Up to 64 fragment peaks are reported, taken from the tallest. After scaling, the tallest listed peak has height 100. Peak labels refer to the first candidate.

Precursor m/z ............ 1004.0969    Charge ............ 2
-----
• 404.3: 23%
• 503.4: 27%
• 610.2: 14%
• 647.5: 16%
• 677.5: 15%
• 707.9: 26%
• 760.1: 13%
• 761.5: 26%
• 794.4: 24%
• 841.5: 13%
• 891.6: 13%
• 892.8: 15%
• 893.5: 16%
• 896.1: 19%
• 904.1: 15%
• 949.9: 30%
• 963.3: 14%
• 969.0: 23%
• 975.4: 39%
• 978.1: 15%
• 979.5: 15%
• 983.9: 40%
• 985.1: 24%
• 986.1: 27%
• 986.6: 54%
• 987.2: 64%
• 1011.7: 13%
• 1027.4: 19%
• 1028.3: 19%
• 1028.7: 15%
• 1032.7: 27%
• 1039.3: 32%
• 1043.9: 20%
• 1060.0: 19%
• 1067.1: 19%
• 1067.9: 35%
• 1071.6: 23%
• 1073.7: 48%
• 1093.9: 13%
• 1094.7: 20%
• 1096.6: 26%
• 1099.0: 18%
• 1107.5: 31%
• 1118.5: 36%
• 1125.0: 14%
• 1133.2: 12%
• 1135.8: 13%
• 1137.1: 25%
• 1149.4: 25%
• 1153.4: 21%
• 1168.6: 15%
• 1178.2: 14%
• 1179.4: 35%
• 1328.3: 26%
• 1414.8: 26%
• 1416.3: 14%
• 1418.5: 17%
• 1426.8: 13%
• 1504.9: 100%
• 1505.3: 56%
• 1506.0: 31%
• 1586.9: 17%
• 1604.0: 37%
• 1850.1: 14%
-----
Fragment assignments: y10+ = 1504.9, y11+ = 1604.0, b2+ = 503.4, b1+ = 404.3, y11-NH3+ = 1586.9, y6+ = 979.5, b6+ = 1028.7, y3+ = 677.5, y5+ = 892.8, b6-NH3+ = 1011.7, b10-NH3+ = 1426.8, y7+ = 1093.9
Putative IDs:
1. [TMTpro]-VVPWQNSSQLLK[TMTpro] | confident, 98%
Modified residues: a TMTpro tag on the N-terminus and a TMTpro tag on K12 | Chemical formula: C80[13C]14H153N19[15N]4O24 | Explained intensity: 19% | Cleavages seen: 6 of 11 | Observed mass: 2006.179 Da | Termini: one end was not made by the enzyme

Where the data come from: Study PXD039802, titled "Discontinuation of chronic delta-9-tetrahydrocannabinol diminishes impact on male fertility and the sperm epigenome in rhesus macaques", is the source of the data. The sample was sourced from Macaca mulatta. Experimental condition: run type: fraction series; material: seminal fluid; mixed conditions: pre-THC, moderate THC, heavy THC and post-discontinuation samples plus pooled reference. Proteins were cut into peptides with trypsin. The instrument in this experiment was Orbitrap Fusion. Fragment masses are of low resolution, good to about 0.5 m/z.